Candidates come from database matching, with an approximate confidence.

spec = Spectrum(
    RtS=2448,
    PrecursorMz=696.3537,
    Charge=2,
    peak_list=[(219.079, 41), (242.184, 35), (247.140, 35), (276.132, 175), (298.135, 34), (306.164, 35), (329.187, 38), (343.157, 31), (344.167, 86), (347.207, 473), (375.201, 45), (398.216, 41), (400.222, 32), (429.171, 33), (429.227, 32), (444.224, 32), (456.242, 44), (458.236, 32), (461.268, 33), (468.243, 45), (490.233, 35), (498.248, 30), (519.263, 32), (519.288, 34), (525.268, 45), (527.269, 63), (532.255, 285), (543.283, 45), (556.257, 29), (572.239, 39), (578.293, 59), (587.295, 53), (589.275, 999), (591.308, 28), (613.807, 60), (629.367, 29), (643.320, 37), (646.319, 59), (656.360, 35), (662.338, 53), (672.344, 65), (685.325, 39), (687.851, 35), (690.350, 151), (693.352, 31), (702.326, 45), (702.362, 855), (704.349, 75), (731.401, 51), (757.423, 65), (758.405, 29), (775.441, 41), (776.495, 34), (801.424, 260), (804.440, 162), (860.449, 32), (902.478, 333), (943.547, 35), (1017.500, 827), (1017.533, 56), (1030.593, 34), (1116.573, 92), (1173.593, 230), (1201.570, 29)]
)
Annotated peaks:
mz,ion
306.164,y2+ +MR
532.255,y4+ +PE
589.275,y5+ +G
702.362,y6+ +L
801.424,y7+ +V
902.478,y8+ +T
1017.500,y9+ +D
1116.573,y10+ +V
1173.593,y11+ +G
587.295,y11++
276.132,b3+ +FAG
375.201,b4+ +V
490.233,b5+ +D
690.350,b7+ +TV
860.449,b9+ +LG
572.239,y5-NH3+
685.325,y6-NH3+
578.293,y11-H2O++
613.807,y12-H2O++
672.344,b7-H2O+
347.207,a4+
687.851,precursor-NH3++
Peptide: FAGVDTVLGPEMR
ID confidence: 99%
Also possible: nothing close
Modified residues: none; Molecular formula: C61H98N16O19S; Theoretical neutral mass: 1390.6915 Da; Mass error: +1.0 ppm; Explained intensity: 74%; Bonds covered: 9 of 12; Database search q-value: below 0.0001; Species: Caulobacter vibrioides; Order taken from the database: F1-A2, P10-E11, M12-R13

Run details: The analysed material came from Caulobacter vibrioides NA1000. The sample: strain: NA1000; medium: PYE. Protein cleavage by trypsin. The data come from timsTOF Pro.